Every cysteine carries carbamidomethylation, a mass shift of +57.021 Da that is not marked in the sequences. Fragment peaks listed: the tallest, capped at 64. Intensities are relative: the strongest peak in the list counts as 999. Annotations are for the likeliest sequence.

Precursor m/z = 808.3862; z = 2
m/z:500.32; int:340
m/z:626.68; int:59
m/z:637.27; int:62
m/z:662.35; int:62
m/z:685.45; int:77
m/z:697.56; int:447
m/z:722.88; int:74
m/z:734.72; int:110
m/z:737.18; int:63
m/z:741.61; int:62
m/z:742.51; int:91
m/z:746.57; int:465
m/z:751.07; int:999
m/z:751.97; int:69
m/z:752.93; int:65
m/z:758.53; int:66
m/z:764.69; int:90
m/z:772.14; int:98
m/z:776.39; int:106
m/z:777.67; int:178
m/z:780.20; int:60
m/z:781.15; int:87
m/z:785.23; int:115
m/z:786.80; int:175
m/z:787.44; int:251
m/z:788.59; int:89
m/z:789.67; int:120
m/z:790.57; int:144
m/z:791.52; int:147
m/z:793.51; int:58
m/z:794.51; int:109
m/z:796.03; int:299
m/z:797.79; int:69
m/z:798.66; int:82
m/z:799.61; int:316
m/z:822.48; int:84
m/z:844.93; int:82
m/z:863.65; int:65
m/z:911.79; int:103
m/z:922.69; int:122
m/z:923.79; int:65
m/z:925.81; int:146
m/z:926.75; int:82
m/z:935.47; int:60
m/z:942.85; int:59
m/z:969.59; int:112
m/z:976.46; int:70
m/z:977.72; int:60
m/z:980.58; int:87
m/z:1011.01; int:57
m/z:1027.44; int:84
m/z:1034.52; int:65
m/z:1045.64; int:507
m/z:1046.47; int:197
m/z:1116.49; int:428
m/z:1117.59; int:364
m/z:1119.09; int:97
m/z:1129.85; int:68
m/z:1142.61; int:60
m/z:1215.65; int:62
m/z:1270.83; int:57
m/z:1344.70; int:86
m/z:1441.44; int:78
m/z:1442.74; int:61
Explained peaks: {"822.48": "y6", "969.59": "y7 +F", "1116.49": "y8 +F", "1344.70": "y10 +LD", "751.07": "y11(2+) +R", "500.32": "b4", "794.51": "b6 +FF", "980.58": "b7 +W", "776.39": "b6-H2O", "799.61": "prec-H2O(2+)", "1117.59": "y8 M+1"}
Top hit: DRLDFFWFQGER - very strong
Formula: C76H102N20O20 | Calculated mass: 1614.7579 Da | Share of listed intensity explained: 33% | Bond coverage: 6 of 11 | Species: Ceratopteris richardii | Neutral mass: 1614.758 Da | Order not shown by the fragments: L3-D4, F8-R12

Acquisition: organism=Ceratopteris richardii. Cleaved with trypsin. Recorded on Orbitrap Fusion. MS2 resolution: low (0.5 m/z tolerance).